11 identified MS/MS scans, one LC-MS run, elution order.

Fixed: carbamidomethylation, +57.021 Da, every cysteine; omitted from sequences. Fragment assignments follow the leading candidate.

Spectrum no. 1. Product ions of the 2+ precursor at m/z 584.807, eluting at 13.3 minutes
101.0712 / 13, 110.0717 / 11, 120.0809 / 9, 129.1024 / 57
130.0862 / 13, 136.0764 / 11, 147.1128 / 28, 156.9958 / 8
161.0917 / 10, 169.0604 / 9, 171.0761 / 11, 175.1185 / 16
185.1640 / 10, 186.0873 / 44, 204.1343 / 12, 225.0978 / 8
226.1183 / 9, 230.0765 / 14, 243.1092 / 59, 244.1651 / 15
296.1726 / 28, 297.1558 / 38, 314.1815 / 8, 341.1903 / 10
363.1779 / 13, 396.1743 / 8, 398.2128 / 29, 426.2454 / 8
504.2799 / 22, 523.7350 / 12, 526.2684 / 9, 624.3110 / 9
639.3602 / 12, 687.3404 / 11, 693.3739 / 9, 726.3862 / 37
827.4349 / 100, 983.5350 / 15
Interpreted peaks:
m/z 147.11: y1
m/z 204.13: y2
m/z 341.19: y3
m/z 398.21: y4
m/z 526.27: y5
m/z 639.36: y6
m/z 726.39: y7
m/z 827.43: y8
m/z 983.54: y10
m/z 186.09: b2
m/z 243.11: b3
m/z 129.10: y1-18
m/z 130.09: y1-17
m/z 169.06: b2-17
m/z 225.10: b3-18
m/z 101.07: imm. Q
m/z 110.07: imm. H
First choice: ANGVTSLQGHGK - firm
Matched intensity: 62%
Precursor neutral mass: 1167.599 Da

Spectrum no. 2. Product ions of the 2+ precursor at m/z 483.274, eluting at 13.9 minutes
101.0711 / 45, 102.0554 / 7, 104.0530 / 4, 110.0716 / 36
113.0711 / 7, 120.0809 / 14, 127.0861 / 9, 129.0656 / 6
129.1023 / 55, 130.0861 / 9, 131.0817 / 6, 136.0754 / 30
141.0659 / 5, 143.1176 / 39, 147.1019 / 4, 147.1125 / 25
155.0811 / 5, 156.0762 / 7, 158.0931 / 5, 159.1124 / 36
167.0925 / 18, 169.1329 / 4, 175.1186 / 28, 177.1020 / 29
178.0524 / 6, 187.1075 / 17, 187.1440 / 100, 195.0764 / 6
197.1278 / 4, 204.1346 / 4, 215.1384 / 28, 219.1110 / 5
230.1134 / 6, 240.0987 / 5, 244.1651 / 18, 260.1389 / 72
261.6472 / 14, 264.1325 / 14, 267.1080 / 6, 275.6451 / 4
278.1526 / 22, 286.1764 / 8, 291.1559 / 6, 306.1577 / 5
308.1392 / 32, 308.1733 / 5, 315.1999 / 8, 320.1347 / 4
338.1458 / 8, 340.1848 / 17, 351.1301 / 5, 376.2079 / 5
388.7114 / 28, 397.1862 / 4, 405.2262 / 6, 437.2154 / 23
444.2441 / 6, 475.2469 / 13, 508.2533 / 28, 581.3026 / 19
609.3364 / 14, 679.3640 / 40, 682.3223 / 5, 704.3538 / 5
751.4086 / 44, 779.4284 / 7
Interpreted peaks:
m/z 147.11: y1
m/z 244.17: y2
m/z 315.20: y3
m/z 444.24: y4
m/z 581.30: y5
m/z 291.16: y5^2
m/z 751.41: y7
m/z 376.21: y7^2
m/z 215.14: b2
m/z 286.18: b3
m/z 129.10: y1-18
m/z 130.09: y1-17
m/z 197.13: b2-18
m/z 187.14: a2
m/z 308.17: int(AVH)
m/z 320.13: int(HEA-18)
m/z 338.15: int(HEA)
m/z 437.22: int(AVHE)
m/z 102.06: imm. E
m/z 110.07: imm. H
First choice: TLAVHEAPK - firm
Matched intensity: 38%
Precursor neutral mass: 964.533 Da

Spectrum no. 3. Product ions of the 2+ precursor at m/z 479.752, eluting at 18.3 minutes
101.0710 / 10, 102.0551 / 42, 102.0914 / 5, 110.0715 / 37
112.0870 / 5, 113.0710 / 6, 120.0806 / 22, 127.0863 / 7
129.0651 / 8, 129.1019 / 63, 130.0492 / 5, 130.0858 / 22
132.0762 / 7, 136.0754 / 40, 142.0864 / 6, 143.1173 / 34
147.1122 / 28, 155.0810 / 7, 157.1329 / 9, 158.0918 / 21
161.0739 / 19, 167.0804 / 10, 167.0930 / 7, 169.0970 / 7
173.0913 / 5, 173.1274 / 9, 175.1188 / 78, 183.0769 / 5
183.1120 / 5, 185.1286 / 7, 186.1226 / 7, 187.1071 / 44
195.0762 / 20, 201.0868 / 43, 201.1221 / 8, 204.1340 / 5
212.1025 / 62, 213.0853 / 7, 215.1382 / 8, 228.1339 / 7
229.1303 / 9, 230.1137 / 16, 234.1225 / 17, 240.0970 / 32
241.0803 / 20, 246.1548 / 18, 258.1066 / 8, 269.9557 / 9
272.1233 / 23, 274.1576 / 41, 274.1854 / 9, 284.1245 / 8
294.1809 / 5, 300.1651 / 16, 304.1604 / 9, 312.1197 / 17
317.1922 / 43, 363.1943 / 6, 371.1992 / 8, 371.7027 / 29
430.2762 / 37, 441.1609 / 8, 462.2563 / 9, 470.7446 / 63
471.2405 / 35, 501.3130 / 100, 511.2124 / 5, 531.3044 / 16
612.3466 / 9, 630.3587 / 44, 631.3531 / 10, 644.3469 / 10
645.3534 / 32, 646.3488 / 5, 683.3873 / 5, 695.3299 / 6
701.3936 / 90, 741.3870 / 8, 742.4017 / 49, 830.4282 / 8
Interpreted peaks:
m/z 175.12: y1
m/z 246.15: y2
m/z 317.19: y3
m/z 430.28: y4
m/z 501.31: y5
m/z 630.36: y6
m/z 701.39: y7
m/z 830.43: y8
m/z 258.11: b2
m/z 158.09: y1-17
m/z 229.13: y2-17
m/z 300.17: y3-17
m/z 612.35: y6-18
m/z 683.39: y7-18
m/z 240.10: b2-18
m/z 241.08: b2-17
m/z 312.12: b3-17
m/z 441.16: b4-17
m/z 511.21: b5-18
m/z 695.33: b7-18
m/z 101.07: a1
m/z 230.11: a2
m/z 470.74: precursor-18^2
m/z 471.24: precursor-17^2
m/z 157.13: int(AL-28)
m/z 173.09: int(EA-28)
m/z 183.08: int(EA-18)
m/z 185.13: int(AL)
m/z 201.09: int(EA)
m/z 272.12: int(AEA)
m/z 102.06: imm. E
m/z 112.09: imm. R-17
First choice: QEAEALAAR - firm
Matched intensity: 51%
Precursor neutral mass: 957.489 Da

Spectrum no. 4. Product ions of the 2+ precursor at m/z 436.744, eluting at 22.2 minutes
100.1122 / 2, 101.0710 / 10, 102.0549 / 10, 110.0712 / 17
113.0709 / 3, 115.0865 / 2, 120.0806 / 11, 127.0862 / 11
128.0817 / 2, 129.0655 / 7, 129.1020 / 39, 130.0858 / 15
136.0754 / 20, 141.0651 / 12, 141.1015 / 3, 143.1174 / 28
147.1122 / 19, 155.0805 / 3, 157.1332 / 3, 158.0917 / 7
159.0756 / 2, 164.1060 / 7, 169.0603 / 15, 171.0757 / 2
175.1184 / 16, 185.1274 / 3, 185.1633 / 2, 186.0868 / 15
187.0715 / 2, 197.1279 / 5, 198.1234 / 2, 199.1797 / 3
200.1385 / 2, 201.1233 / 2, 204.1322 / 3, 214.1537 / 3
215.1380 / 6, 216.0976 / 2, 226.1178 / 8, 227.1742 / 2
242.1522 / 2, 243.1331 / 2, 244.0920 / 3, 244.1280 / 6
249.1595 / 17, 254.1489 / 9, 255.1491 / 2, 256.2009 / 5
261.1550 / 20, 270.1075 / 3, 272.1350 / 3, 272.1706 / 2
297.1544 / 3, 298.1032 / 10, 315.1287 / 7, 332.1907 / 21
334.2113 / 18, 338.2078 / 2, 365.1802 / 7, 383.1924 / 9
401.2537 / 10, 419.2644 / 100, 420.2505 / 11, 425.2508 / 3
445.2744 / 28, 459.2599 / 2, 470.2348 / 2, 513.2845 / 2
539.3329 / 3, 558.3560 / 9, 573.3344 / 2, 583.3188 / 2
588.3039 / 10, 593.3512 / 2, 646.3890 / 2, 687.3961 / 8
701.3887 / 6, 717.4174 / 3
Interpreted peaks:
m/z 147.11: y1
m/z 261.16: y2
m/z 332.19: y3
m/z 445.27: y4
m/z 558.36: y5
m/z 687.40: y6
m/z 186.09: b2
m/z 315.13: b3
m/z 129.10: y1-18
m/z 130.09: y1-17
m/z 244.13: y2-17
m/z 169.06: b2-17
m/z 298.10: b3-17
m/z 158.09: a2
m/z 102.05: imm. E
First choice: ANELLANK - firm
Matched intensity: 34%
Precursor neutral mass: 871.473 Da

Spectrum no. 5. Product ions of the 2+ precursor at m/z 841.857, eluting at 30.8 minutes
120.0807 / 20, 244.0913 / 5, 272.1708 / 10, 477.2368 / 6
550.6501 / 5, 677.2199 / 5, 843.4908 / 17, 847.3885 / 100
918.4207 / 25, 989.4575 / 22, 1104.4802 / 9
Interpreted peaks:
m/z 477.24: y4
m/z 847.39: y8
m/z 918.42: y9
m/z 989.46: y10
m/z 1104.48: y11
m/z 677.22: b6-17
m/z 244.09: int(NE)
m/z 120.08: imm. F
First choice: MGFNEDAAPASDSNTR - good
Matched intensity: 86%
Precursor neutral mass: 1681.699 Da

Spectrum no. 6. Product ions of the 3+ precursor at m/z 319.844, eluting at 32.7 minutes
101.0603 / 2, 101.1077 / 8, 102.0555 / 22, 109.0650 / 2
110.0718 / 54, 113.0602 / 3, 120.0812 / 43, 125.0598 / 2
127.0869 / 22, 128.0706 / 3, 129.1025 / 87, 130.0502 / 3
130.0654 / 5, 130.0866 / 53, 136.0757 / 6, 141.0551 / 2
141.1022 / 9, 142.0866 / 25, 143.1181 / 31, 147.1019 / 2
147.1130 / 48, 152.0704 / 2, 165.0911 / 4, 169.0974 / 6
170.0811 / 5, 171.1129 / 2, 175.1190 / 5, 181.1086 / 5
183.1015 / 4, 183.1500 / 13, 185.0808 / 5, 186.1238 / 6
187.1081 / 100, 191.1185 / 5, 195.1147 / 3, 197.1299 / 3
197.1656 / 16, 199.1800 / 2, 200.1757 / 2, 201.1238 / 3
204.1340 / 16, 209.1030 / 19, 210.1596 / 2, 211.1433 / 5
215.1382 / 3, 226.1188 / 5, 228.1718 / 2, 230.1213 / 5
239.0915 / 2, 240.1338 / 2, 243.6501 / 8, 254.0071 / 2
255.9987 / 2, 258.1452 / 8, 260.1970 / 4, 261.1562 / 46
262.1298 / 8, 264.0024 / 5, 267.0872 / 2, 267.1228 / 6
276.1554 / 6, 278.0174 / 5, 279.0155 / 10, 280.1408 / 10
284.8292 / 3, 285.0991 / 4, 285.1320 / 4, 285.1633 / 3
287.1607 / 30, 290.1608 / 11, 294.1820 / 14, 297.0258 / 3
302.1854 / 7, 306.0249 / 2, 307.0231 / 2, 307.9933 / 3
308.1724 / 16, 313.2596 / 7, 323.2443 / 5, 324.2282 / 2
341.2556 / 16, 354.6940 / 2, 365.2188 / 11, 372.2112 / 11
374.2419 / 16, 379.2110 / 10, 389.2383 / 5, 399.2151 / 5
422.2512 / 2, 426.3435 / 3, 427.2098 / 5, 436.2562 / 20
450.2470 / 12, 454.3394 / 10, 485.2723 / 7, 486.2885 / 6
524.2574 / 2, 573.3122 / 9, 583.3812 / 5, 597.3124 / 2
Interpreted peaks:
m/z 147.11: y1
m/z 294.18: y2
m/z 365.22: y3
m/z 436.26: y4
m/z 573.31: y5
m/z 287.16: y5^2
m/z 372.21: y7^2
m/z 129.10: y1-18
m/z 130.09: y1-17
m/z 187.11: a2
m/z 280.14: int(HAA)
m/z 308.17: int(GLH)
m/z 379.21: int(GLHA)
m/z 427.21: int(HAAF)
m/z 101.11: imm. K
m/z 110.07: imm. H
m/z 120.08: imm. F
First choice: DVGLHAAFK - firm
Matched intensity: 49%
Precursor neutral mass: 956.510 Da

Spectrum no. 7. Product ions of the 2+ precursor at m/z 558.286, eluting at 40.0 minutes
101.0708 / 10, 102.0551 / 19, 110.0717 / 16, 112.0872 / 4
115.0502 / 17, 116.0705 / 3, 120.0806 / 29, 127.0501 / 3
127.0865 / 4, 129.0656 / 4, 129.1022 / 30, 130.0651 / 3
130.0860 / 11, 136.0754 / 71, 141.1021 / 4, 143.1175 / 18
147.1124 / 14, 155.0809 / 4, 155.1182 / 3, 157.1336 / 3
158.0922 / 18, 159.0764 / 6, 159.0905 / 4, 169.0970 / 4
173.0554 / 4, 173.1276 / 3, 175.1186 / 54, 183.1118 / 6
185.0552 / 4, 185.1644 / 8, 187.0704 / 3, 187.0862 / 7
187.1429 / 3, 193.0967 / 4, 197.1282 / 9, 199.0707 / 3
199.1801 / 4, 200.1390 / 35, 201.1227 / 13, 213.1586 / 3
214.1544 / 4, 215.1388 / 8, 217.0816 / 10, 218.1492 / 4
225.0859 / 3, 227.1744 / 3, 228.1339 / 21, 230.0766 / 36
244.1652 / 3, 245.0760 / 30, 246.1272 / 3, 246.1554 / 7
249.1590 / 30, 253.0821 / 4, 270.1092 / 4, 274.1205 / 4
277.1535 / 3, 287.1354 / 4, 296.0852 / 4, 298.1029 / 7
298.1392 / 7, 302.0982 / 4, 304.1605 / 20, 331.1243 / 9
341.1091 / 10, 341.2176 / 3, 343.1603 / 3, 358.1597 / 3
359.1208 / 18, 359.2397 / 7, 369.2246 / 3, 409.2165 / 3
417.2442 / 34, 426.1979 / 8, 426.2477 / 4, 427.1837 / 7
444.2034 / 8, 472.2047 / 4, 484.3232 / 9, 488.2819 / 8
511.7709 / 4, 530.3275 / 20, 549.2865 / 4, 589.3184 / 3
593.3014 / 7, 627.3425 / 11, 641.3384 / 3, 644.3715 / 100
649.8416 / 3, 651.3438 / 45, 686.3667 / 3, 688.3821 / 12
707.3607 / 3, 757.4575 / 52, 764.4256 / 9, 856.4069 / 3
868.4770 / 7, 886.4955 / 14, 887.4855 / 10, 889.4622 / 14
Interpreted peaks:
m/z 175.12: y1
m/z 304.16: y2
m/z 417.24: y3
m/z 530.33: y4
m/z 644.37: y5
m/z 757.46: y6
m/z 886.50: y7
m/z 115.05: b2
m/z 230.08: b3
m/z 359.12: b4
m/z 472.20: b5
m/z 158.09: y1-17
m/z 287.14: y2-17
m/z 627.34: y5-17
m/z 868.48: y7-18
m/z 341.11: b4-18
m/z 331.12: a4
m/z 549.29: precursor-18^2
m/z 302.10: int(GDE)
m/z 341.22: int(INI)
m/z 358.16: int(DEI)
m/z 102.06: imm. E
m/z 112.09: imm. R-17
First choice: GGDEINIIER - firm
Matched intensity: 40%
Precursor neutral mass: 1114.557 Da

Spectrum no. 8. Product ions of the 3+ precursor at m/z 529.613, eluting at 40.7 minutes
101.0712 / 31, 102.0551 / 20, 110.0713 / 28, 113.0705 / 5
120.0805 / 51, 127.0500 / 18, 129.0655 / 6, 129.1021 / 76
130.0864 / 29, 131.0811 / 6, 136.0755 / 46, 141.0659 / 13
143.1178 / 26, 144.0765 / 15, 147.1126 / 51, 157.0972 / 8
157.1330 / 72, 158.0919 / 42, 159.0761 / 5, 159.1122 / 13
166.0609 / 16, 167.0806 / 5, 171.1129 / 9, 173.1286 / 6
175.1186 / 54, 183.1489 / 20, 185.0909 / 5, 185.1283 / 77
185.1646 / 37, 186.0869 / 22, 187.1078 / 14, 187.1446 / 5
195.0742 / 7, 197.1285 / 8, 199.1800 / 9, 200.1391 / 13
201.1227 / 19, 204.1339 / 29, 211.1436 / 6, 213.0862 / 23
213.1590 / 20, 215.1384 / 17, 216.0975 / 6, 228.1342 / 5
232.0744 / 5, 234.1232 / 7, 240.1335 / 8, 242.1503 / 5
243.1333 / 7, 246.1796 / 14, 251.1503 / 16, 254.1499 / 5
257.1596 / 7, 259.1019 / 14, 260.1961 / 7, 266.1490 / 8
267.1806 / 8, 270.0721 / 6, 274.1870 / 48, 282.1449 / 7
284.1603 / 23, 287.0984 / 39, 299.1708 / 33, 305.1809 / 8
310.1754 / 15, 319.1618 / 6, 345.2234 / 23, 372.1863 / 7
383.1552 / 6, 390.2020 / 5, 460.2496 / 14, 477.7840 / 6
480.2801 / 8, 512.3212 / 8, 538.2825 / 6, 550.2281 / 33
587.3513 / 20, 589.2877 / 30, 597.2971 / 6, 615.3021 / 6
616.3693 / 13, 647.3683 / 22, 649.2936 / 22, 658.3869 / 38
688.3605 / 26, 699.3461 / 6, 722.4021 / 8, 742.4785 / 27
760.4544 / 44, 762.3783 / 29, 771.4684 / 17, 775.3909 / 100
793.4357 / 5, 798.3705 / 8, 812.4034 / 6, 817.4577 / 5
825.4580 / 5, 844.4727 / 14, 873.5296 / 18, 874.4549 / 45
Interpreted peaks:
m/z 147.11: y1
m/z 204.13: y2
m/z 319.16: y3
m/z 390.20: y4
m/z 550.23: y5
m/z 649.29: y6
m/z 762.38: y7
m/z 185.13: b2
m/z 615.30: b7
m/z 825.46: b9
m/z 129.10: y1-18
m/z 130.09: y1-17
m/z 187.11: y2-17
m/z 372.19: y4-18
m/z 597.30: b7-18
m/z 157.13: a2
m/z 216.10: int(GGT)
m/z 101.07: imm. Q
First choice: IAQSGGTPLLVCADGK - firm
Matched intensity: 26%
Precursor neutral mass: 1585.817 Da

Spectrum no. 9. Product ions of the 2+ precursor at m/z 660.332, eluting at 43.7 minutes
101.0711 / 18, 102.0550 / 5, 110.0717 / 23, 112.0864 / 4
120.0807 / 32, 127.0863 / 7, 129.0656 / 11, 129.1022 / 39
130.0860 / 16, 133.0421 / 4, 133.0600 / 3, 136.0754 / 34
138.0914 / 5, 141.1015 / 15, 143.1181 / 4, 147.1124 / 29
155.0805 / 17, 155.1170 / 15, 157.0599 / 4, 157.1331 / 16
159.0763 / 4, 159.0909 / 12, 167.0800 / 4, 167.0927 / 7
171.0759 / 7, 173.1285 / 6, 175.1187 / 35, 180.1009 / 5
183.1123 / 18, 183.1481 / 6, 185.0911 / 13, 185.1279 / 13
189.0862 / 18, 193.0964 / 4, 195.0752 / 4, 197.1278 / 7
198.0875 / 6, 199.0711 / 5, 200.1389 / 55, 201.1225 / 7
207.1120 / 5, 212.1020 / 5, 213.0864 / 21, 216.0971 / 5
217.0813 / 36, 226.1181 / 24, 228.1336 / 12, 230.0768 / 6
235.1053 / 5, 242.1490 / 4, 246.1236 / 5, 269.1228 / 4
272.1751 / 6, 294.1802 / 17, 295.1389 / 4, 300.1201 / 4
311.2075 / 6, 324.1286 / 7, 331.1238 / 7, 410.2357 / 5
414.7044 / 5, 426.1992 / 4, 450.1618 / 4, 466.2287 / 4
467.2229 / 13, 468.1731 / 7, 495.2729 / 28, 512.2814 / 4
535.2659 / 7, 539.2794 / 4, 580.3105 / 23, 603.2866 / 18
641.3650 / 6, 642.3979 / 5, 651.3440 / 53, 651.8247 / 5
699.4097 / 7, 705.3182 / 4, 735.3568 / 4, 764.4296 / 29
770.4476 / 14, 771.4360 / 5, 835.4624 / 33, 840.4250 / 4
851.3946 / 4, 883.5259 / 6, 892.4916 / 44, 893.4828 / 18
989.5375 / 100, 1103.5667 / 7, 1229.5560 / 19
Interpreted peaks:
m/z 175.12: y1
m/z 467.22: y3
m/z 580.31: y4
m/z 651.34: y5
m/z 764.43: y6
m/z 835.46: y7
m/z 892.49: y8
m/z 989.54: y9
m/z 495.27: y9^2
m/z 217.08: b2
m/z 331.12: b3
m/z 199.07: b2-18
m/z 468.17: b5-17
m/z 189.09: a2
m/z 651.82: precursor-17^2
m/z 226.12: int(PGA)
m/z 242.15: int(GAL)
m/z 269.12: int(NPG)
m/z 410.24: int(PGALA)
m/z 102.06: imm. E
m/z 112.09: imm. R-17
m/z 136.08: imm. Y
First choice: TDNPGALALYER - firm
Matched intensity: 43%
Precursor neutral mass: 1318.649 Da

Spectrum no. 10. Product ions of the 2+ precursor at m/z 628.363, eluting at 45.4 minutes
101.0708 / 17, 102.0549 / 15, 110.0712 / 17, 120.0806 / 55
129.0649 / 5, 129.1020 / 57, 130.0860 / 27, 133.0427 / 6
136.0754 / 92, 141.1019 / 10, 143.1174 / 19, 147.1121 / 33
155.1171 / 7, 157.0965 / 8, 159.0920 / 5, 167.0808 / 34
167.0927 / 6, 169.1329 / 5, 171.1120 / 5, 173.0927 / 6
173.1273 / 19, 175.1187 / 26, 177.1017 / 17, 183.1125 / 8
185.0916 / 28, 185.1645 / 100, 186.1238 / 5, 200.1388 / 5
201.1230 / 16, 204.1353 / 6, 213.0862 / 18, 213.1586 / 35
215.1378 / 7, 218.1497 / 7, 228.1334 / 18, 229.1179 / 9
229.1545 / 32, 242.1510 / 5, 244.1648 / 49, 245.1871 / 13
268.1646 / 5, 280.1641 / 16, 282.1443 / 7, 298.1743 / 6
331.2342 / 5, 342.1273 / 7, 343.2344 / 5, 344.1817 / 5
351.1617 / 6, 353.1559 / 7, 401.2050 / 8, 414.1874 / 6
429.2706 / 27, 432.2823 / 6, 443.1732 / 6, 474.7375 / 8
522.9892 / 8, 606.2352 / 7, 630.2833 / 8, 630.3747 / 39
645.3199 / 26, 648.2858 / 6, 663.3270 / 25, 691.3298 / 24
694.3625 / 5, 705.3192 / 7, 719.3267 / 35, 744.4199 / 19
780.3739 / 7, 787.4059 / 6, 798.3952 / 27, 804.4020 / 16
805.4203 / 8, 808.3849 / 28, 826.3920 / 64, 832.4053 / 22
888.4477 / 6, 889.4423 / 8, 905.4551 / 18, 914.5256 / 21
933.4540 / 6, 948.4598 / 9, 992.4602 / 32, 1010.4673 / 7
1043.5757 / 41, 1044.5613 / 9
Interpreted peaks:
m/z 147.11: y1
m/z 218.15: y2
m/z 331.23: y3
m/z 432.28: y4
m/z 630.37: y6
m/z 744.42: y7
m/z 914.53: y9
m/z 1043.58: y10
m/z 213.16: b2
m/z 129.10: y1-18
m/z 130.09: y1-17
m/z 200.14: y2-18
m/z 201.12: y2-17
m/z 185.16: a2
m/z 102.05: imm. E
First choice: LVEGLNPTTLAK - good
Matched intensity: 28%
Precursor neutral mass: 1254.711 Da

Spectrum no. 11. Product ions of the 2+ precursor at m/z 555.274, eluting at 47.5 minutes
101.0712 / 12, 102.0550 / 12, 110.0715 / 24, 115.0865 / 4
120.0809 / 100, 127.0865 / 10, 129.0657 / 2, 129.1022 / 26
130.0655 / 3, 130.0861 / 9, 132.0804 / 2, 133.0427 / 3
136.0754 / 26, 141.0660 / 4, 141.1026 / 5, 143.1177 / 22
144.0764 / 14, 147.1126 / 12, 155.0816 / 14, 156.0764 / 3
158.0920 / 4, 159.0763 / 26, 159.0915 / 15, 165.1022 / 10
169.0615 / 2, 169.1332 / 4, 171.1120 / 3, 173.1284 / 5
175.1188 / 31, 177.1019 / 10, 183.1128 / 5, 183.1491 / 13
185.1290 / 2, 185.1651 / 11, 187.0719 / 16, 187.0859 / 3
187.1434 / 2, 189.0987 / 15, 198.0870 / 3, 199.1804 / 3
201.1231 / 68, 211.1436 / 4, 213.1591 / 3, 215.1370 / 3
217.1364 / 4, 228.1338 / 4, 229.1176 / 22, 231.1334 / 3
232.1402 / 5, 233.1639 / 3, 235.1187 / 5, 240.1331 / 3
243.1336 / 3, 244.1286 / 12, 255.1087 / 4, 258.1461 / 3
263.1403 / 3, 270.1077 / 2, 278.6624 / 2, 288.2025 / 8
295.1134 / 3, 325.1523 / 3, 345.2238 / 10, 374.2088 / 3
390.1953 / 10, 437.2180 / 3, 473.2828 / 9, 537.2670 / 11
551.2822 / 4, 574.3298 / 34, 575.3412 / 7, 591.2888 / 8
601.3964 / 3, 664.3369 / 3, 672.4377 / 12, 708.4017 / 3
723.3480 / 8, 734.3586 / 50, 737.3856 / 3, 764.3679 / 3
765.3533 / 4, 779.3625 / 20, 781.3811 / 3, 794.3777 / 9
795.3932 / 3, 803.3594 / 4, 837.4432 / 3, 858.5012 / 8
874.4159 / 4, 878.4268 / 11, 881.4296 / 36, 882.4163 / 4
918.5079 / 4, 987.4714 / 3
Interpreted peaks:
m/z 175.12: y1
m/z 288.20: y2
m/z 345.22: y3
m/z 473.28: y4
m/z 574.33: y5
m/z 734.36: y6
m/z 881.43: y7
m/z 229.12: b2
m/z 158.09: y1-17
m/z 278.66: y5-18^2
m/z 201.12: a2
m/z 101.07: imm. Q
m/z 120.08: imm. F
m/z 133.04: imm. C(cam)
First choice: DLFCTQGIR - firm
Matched intensity: 41%
Precursor neutral mass: 1108.533 Da

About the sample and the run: Proteins were cut into peptides with trypsin. How were the spectra acquired? On Q Exactive, using HCD.